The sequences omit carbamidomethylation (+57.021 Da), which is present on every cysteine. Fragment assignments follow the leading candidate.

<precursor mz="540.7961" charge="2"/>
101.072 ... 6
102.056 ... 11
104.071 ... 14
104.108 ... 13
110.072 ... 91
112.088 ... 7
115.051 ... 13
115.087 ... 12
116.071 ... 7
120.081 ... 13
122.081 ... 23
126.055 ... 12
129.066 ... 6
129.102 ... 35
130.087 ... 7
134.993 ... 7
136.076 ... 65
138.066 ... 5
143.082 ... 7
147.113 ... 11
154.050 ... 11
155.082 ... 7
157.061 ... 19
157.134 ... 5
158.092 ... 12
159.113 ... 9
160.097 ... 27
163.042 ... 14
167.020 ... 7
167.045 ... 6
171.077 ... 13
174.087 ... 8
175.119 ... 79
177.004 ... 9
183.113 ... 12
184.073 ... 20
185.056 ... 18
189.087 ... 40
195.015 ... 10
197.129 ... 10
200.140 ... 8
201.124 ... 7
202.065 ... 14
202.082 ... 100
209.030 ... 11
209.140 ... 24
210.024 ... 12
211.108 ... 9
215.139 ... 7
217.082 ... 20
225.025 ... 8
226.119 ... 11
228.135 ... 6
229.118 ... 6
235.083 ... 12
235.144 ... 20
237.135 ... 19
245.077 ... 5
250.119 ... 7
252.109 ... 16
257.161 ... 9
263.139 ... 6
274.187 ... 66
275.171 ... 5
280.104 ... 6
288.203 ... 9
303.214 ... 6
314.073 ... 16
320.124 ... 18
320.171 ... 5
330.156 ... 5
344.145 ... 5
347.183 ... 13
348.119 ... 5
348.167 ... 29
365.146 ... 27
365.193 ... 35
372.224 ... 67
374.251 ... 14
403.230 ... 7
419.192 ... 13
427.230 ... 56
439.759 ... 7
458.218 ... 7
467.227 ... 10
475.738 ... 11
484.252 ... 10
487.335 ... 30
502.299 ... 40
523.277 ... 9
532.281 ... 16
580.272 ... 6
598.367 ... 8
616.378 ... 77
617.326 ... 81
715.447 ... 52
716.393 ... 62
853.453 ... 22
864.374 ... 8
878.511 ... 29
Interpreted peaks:
175.119  y(1) +R
274.187  y(2) +V
403.230  y(3) +E
502.299  y(4) +V
617.326  y(5) +D
716.393  y(6) +V
853.453  y(7) +H
427.230  y(7)^2
484.252  y(8)^2 +N
228.135  b(2) +LN
365.193  b(3) +H
158.092  y(1)-17
257.161  y(2)-17
475.738  y(8)-17^2
211.108  b(2)-17
347.183  b(3)-18
348.167  b(3)-17
200.140  a(2)
532.281  prec-17^2
344.145  internal DVE
102.056  immonium E
110.072  immonium H
112.088  immonium R-17
Interpretation: LNHVDVEVR (0.99)
Calculated monoisotopic mass: 1079.5724 Da
Mass error: +4.9 ppm
Matched intensity: 35%
Observed mass: 1079.578 Da

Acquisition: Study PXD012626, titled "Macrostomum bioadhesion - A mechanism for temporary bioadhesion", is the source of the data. The sample was sourced from Macrostomum lignano. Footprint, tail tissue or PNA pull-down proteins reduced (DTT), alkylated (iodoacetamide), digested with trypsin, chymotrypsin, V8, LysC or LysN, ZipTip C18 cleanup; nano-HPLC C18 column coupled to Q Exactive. Digested with trypsin. Instrument and fragmentation method: Q Exactive, HCD.